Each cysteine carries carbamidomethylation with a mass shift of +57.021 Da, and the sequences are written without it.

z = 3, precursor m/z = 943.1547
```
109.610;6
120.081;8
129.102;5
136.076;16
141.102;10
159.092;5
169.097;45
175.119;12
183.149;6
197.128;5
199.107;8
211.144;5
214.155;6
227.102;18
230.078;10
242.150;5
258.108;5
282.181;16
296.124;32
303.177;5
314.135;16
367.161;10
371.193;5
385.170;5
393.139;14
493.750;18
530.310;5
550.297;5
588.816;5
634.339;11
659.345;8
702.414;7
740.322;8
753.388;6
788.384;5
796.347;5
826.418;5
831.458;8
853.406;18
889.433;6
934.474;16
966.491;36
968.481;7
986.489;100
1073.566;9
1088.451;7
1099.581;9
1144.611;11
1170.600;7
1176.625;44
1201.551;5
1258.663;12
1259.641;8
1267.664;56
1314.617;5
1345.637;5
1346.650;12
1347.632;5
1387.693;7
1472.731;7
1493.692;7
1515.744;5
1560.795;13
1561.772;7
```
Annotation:
internal AP-CO 141.102
internal AP 169.097
y1 175.119
internal LP-CO 183.149
internal PT 199.107
internal LP 211.144
internal PE 227.102
internal EQ 258.108
internal PAL 282.181
internal PES-H2O 296.124
y2 303.177
internal PES 314.135
internal PESA 385.170
y8^2+ 493.750
y4 530.310
y9^2+ 550.297
b11^2+ 588.816
y11^2+ 634.339
y5 659.345
b7 740.322
y6 788.384
y15^2+ 826.418
b8 853.406
y7 889.433
b9 966.491
y8-H2O 968.481
y8 986.489
y9 1099.581
y10 1170.600
b11 1176.625
y11 1267.664
b15 1560.795
Peptide matches: {"DETSGLHLLPLPESAPALPTEEQVQR": "99%"}
PTMs: none | Elemental formula: C123H199N33O43 | Share of listed intensity explained: 69% | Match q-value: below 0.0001 | Protein match: Epiplakin (EPPK1, P58107) | Location: 1105-1130 | Neutral mass: 2826.442 Da | Order not fixed by the main ion series: D1-H7, P10-L11, P12-A15, Q23-V24

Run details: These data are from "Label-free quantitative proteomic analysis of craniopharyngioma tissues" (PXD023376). Sample: Homo sapiens. Sample details: material: tumor tissue; clinical group: adamantinomatous craniopharyngioma. Proteins were digested with trypsin. These are HCD spectra acquired on Q Exactive Plus.